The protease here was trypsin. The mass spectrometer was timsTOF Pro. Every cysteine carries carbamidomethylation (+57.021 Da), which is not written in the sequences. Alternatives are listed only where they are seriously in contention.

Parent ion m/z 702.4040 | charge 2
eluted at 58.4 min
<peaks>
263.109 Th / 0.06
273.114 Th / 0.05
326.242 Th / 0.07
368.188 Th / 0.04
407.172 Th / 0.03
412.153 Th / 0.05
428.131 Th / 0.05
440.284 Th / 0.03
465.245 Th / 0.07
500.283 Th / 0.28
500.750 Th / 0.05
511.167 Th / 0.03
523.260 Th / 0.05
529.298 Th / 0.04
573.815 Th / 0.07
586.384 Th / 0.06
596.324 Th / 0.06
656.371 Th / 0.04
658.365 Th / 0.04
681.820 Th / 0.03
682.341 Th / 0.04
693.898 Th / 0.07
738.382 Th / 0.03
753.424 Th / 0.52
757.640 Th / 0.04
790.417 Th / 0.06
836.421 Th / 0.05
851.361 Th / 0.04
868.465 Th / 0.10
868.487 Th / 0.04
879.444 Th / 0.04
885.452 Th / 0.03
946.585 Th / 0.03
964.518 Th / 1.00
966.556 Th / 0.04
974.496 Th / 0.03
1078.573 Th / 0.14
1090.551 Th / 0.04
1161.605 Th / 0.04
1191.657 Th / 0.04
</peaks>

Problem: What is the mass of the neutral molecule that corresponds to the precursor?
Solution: 1402.793 Da [(m/z − 1.00728) × 2].

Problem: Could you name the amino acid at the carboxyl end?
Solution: Arginine, i.e. R.

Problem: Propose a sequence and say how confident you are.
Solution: VLLNPNPGVPLDR
Estimated probability: 0.99

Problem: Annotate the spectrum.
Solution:
y2-NH3: 273.114
b3: 326.242
b4: 440.284
int(PNPGV): 465.245
y4: 500.283
y11++: 596.324
y6: 656.371
parent-NH3++: 693.898
y7: 753.424
y9: 964.518
y10: 1078.573
y11: 1191.657

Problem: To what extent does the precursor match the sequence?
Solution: Theory gives m/z 702.4039; the error is then +0.1 ppm.

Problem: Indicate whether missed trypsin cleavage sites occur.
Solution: Zero.

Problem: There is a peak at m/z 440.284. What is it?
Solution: Assignment for m/z 440.284: b4, i.e. the first 4 residues (VLLN), charge 1+.